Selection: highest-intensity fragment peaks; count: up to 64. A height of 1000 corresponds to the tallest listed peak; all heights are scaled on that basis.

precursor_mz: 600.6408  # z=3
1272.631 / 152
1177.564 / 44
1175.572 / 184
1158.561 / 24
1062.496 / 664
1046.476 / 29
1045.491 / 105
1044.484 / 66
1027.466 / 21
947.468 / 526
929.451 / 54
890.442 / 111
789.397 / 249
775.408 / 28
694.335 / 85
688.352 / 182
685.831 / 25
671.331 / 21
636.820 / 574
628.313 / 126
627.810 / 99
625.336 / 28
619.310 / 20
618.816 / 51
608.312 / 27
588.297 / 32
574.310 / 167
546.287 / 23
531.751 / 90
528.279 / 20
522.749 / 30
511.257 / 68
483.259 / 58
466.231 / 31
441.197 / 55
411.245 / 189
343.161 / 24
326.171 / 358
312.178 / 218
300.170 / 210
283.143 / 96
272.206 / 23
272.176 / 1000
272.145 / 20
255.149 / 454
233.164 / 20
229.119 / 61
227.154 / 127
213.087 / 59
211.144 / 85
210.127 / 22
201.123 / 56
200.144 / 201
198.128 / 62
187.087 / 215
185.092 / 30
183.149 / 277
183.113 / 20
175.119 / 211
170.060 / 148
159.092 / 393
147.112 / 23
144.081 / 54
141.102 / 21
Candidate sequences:
  WILDPLDGTTNYVHR - 99%
Intensity explained: 76%; Bonds covered: 13 of 14; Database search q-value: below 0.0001; Observed mass: 1798.901 Da
Assignments: W immonium (159.092); y_1 (175.119); PL-CO internal (183.149); DP-CO internal (185.092); LD-CO internal (201.123); PL internal (211.144); DP internal (213.087); LD internal (229.119); a_2 (272.176); b_2 (300.170); y_2 (312.178); LDP internal (326.171); y_3 (411.245); DPLD internal (441.197); y_9-H2O++ (522.749); b_4 (528.279); y_9++ (531.751); y_4 (574.310); y_10++ (588.297); b_5 (625.336); y_11-H2O++ (627.810); y_11-NH3++ (628.313); y_11++ (636.820); y_5-NH3 (671.331); y_5 (688.352); y_12++ (694.335); y_6 (789.397); y_7 (890.442); y_8-H2O (929.451); y_8 (947.468); y_9-H2O (1044.484); y_9 (1062.496); y_10-NH3 (1158.561); y_10 (1175.572); y_11 (1272.631)

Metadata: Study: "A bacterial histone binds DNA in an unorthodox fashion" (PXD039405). Sample conditions: organism: Bdellovibrio bacteriovorus; material: cells; extract: whole cell extract; method: Q Exactive, HCD, 120 min gradient. The digestion used trypsin. Peptides were fragmented with HCD.